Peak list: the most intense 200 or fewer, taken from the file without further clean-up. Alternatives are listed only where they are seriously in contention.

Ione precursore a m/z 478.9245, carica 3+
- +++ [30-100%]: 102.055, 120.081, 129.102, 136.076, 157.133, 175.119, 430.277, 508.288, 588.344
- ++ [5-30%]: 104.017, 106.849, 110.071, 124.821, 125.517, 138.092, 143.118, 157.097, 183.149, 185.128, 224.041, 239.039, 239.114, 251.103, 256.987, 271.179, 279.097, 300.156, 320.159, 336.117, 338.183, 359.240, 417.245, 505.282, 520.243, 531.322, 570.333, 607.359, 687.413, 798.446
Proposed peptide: LADYGVEVGTAALR
ID confidence: firm
Modifications: none | Precursor error: +0.2 ppm | Share of listed intensity explained: 68% | Bonds covered: 9 of 13 | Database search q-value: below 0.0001 | Organism: Bacillus subtilis | Residues the ladder does not order: L1-A2, Y4-G5, V6-E7, A12-L13
Annotated peaks:
ion	m/z
imm. E	102.055
int(GV-CO)	129.102
imm. Y	136.076
int(GV)	157.097
a2+	157.133
y1+	175.119
b2+	185.128
int(DY-CO)	251.103
y2-NH3+	271.179
int(DY)	279.097
b3+	300.156
int(YGV)	320.159
int(DYG)	336.117
y3+	359.240
y4+	430.277
b5+	520.243
y5+	531.322
y6-H2O+	570.333
y6+	588.344
y7+	687.413
y8-H2O+	798.446

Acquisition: Origin (species): Bacillus subtilis subsp. subtilis str. 168. The sample: strain: 168. Digestion was done with trypsin. Instrument: Q Exactive.